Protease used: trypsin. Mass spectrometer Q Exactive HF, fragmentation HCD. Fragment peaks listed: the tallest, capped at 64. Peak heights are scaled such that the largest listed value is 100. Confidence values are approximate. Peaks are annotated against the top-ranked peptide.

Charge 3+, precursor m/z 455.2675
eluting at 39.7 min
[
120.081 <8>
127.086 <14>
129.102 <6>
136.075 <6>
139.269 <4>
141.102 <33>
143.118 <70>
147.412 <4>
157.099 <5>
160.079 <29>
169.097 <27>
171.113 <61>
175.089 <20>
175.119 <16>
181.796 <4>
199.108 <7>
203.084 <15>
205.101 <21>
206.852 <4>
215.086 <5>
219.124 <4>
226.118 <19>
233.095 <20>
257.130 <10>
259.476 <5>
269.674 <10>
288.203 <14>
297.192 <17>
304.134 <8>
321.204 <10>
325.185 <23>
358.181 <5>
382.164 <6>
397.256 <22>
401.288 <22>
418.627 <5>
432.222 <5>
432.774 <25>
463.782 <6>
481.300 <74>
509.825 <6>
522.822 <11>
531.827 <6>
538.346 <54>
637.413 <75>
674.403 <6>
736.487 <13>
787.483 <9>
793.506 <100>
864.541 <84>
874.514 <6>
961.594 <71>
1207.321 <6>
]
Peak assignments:
  175.119 y(1)
  288.203 y(2)
  401.288 y(3)
  538.346 y(4)
  269.674 y(4) 2+
  637.413 y(5)
  736.487 y(6)
  793.506 y(7)
  397.256 y(7) 2+
  864.541 y(8)
  432.774 y(8) 2+
  961.594 y(9)
  481.300 y(9) 2+
  531.827 y(10) 2+
  171.113 b(2)
  522.822 y(10)-H2O 2+
  143.118 a(2)
  129.102 internal GV-CO
  141.102 internal PA-CO
  157.099 internal GV
  169.097 internal PA
  175.089 internal AM-CO
  199.108 internal TP
  203.084 internal AM
  205.101 internal MT-CO
  215.086 internal MT-H2O
  226.118 internal PAG
  233.095 internal MT
  304.134 internal AMT
  325.185 internal PAGV
Best match: VAMTPAGVVHLIR (prob. 99%)
Modified residues: none | Molecular formula: C61H106N18O15S | Precursor mass error: +0.1 ppm | Matched intensity: 84% | Precursor neutral mass: 1362.781 Da